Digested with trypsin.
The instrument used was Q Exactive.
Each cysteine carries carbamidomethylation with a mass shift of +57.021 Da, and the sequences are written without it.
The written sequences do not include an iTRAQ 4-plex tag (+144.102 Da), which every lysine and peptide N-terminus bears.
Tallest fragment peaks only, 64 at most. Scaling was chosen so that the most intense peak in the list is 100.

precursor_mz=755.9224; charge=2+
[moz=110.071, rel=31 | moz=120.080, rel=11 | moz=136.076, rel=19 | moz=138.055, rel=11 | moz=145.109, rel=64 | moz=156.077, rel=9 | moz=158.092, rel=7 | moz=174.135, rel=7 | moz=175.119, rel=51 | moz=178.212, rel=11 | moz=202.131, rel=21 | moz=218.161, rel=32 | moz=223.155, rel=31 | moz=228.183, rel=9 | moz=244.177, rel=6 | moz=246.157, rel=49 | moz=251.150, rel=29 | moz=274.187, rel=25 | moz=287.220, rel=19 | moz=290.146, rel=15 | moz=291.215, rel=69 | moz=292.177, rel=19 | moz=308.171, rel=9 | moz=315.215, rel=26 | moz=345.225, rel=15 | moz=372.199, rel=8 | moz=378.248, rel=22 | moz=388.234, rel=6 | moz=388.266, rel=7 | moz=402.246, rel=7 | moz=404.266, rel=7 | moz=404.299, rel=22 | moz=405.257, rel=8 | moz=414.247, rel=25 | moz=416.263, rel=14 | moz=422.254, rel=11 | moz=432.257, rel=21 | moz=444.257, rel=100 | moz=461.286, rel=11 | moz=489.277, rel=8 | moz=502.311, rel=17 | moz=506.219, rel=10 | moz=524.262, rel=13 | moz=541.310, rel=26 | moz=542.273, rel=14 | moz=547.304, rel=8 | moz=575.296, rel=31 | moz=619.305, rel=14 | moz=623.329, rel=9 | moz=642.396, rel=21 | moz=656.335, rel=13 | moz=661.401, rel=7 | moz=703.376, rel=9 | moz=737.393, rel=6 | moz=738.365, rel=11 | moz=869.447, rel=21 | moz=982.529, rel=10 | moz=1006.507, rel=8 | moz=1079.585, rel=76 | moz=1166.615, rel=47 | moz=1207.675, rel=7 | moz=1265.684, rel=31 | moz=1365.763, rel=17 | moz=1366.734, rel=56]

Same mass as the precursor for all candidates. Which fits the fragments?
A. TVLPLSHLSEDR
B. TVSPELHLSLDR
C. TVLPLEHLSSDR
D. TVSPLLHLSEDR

D; TVSPLLHLSEDR.

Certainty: confident
Assignments: 175.119 = y1, 290.146 = y2, 506.219 = y4, 619.305 = y5, 869.447 = y7, 982.529 = y8, 1079.585 = y9, 1166.615 = y10, 1265.684 = y11, 246.157 = b1, 345.225 = b2, 432.257 = b3, 642.396 = b5, 158.092 = y1-NH3, 575.296 = y10-NH3²⁺, 414.247 = b3-H2O, 218.161 = a1, 404.266 = a3, 461.286 = int PLLH, 661.401 = int PLLHLS, 110.071 = imm. H, 145.109 = intact tag